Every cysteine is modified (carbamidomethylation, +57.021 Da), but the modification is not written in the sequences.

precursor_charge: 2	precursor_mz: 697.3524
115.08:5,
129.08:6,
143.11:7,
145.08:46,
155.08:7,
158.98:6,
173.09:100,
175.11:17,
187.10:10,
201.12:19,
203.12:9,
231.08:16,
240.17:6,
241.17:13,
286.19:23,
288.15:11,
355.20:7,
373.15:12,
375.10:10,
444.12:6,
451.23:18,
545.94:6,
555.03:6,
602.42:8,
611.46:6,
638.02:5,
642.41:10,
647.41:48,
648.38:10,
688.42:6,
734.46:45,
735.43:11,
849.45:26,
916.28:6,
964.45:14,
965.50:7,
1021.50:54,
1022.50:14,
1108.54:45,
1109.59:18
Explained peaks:
y1	175.11
y2	288.15
y3	451.23
y5	647.41
y6	734.46
y7	849.45
y8	964.45
y9	1021.50
y10	1108.54
y10(2+)	555.03
y11(2+)	611.46
b2	173.09
b3	286.19
b4	373.15
y10-H2O(2+)	545.94
y11-H2O(2+)	602.42
y12-H2O(2+)	638.02
b2-H2O	155.08
b4-H2O	355.20
b7-H2O	642.41
a2	145.08
precursor-H2O(2+)	688.42
y5 M+1	648.38
y6 M+1	735.43
y8 M+1	965.50
y9 M+1	1022.50
y10 M+1	1109.59
Top hit: TALSGDDSPVYIR (very strong)
Modified residues: none
Molecular formula: C60H96N16O22
Precursor mass error: +1.2 ppm
Share of listed intensity explained: 83%
Cleavages seen: 10 of 12
Neutral mass: 1392.690 Da
Residues the ladder does not order: T1-A2, P9-V10

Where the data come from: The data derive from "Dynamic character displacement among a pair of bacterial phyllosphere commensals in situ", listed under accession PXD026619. Organisms in this study: Rhizobium sp. Leaf68 and Sphingomonas sp. Leaf257. The enzyme used for digestion was trypsin. Setup: Orbitrap Fusion, HCD. The fragment scans are low resolution (about ±0.5 m/z).